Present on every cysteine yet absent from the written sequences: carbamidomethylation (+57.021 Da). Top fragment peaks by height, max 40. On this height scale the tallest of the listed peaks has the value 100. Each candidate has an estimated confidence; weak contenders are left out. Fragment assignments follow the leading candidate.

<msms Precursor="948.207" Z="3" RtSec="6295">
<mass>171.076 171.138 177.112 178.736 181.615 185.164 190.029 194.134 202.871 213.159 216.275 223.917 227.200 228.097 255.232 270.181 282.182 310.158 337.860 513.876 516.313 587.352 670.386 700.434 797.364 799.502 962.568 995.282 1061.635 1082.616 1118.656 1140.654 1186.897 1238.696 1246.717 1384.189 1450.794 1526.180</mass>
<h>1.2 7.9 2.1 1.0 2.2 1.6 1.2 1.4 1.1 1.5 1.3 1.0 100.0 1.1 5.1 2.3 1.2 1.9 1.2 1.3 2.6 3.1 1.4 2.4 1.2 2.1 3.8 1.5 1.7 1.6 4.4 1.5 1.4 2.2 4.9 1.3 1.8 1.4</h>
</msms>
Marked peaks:
y5 516.313
y6 +A 587.352
y7 +L 700.434
y8 +V 799.502
y9 +Y 962.568
y10 +V 1061.635
y11 +G 1118.656
y13 +GA 1246.717
b2 +VL 213.159
b3 +G 270.181
b10 1082.616
a2 185.164
Candidates, best first: {"VLGLWDLTALGVGSTLGAGVYVLAGQIAK": 0.90}
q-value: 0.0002; Measured neutral mass: 2841.599 Da; Stretches of unproven order: V1-L2, L4-L10, G11-L16, G17-A18, G25-K29

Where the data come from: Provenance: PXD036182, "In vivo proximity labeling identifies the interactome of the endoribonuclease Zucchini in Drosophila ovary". The sample is from Drosophila melanogaster. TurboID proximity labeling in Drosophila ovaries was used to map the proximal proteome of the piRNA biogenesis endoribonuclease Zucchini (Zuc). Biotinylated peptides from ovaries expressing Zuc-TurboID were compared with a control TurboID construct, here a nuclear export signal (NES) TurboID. The sample: material: ovary; extract: streptavidin-enriched biotinylated peptides. Proteins were cut into peptides with trypsin. Tandem mass spectra were obtained on Orbitrap Eclipse by means of HCD fragmentation.